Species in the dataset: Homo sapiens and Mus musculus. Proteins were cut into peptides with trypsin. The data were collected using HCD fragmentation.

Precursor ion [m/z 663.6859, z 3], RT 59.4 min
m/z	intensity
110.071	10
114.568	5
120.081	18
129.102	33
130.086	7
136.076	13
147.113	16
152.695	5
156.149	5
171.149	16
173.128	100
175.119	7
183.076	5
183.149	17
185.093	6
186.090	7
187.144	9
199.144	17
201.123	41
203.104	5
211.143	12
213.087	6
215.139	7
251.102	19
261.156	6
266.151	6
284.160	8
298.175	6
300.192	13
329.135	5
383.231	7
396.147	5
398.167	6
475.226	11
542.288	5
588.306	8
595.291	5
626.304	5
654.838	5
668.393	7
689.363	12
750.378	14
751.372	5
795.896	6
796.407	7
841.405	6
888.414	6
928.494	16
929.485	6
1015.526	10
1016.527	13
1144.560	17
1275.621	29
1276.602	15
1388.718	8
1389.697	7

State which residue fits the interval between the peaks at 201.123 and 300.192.
The residue mass of valine (V) is 99.068, which matches the gap of 99.069.

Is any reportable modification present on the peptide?
No modifications to list.

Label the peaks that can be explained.
129.102 = y1-H2O; 130.086 = y1-NH3; 136.076 = imm Y; 147.113 = y1; 171.149 = int. VV-CO; 173.128 = a2; 185.093 = int. SP; 187.144 = int. TI-CO; 199.144 = int. VV; 201.123 = b2; 203.104 = int. TT; 215.139 = int. TI; 300.192 = b3; 795.896 = y13 2+; 928.494 = y7; 1015.526 = y8; 1144.560 = y9; 1275.621 = y10

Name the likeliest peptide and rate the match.
TVVVTTIMESPYVMYKK 99%

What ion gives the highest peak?
m/z 173.128 is a2: the first 2 residues (TV), charge 1+, minus CO.